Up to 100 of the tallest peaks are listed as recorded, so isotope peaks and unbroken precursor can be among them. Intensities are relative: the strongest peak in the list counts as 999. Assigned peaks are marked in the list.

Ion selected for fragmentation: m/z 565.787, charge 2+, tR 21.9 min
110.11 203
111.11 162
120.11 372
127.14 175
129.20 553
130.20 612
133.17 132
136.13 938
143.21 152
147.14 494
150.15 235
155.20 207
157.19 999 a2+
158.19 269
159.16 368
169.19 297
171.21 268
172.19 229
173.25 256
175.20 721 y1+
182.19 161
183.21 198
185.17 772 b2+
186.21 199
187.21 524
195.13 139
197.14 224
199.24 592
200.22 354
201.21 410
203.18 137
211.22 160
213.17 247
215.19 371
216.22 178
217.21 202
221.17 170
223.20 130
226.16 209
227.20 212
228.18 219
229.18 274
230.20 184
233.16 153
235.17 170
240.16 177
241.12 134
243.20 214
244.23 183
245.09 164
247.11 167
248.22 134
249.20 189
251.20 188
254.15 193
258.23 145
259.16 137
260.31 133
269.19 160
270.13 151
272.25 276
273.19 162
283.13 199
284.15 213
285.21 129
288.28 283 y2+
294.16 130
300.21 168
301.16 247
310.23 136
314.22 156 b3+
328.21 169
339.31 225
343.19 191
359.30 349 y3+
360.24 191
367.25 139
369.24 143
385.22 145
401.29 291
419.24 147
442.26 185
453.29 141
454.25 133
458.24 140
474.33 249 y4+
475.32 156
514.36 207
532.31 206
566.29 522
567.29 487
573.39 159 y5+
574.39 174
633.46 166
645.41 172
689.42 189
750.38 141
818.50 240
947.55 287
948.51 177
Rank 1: ALEEDVDALR
Confidence in the match: probable
Modifications: none | Formula: C47H79N13O19 | Share of listed intensity explained: 15% | Bond coverage: 7 of 9 | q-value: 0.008 | From protein: Kinesin-like protein (LOC411769, A0A7M7R836) | Location: 679-688 | Measured neutral mass: 1129.559 Da | Order not shown by the fragments: A1-L2, E4-D5

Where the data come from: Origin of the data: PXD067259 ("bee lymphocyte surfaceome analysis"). The sample originates from Apis mellifera. For digestion, trypsin was used. For these measurements the instrument was Orbitrap Exploris 240 and fragmentation was done by HCD. Expect fragment mass errors of up to 0.5 m/z.